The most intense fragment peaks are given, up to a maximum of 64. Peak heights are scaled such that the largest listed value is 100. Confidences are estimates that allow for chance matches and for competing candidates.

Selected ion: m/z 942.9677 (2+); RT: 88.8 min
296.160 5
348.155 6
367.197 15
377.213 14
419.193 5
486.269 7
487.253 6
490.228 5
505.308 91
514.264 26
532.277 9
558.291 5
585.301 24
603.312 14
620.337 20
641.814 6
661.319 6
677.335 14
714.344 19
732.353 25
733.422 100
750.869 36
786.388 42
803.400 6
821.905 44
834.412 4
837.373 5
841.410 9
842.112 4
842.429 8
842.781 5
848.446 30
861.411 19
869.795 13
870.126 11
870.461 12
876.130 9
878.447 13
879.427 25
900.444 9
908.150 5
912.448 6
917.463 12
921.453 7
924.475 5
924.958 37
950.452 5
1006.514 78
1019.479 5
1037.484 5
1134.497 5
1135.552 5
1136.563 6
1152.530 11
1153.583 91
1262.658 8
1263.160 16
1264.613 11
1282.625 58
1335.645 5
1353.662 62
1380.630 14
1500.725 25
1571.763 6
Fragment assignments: 377.213 (y3) | 505.308 (y4) | 620.337 (y5) | 733.422 (y6) | 848.446 (y7) | 1006.514 (y9) | 1153.583 (y10) | 1282.625 (y11) | 641.814 (y11^2) | 1353.662 (y12) | 677.335 (y12^2) | 1500.725 (y13) | 750.869 (y13^2) | 1571.763 (y14) | 786.388 (y14^2) | 821.905 (y15^2) | 878.447 (y16^2) | 532.277 (b5) | 603.312 (b6) | 732.353 (b7) | 879.427 (b8) | 950.452 (b9) | 1037.484 (b10) | 1380.630 (b13) | 917.463 (y8-18) | 1136.563 (y10-17) | 1264.613 (y11-18) | 1335.645 (y12-18) | 296.160 (b3-18) | 367.197 (b4-18) | 514.264 (b5-18) | 585.301 (b6-18) | 714.344 (b7-18) | 861.411 (b8-18) | 1019.479 (b10-18) | 348.155 (int(FAQ[+0.9840])) | 419.193 (int(AFAQ[+0.9840]))
What it could be:
* ELAAFAQ[+0.9840]FASDLDKTTR (confidence 99%)
Chemical formula: C83H129N21O29
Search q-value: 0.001
Stretches of unproven order: T15-R17

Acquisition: Protein digestion was performed with trypsin. Instrument: LTQ Orbitrap Velos (fragmentation by CID).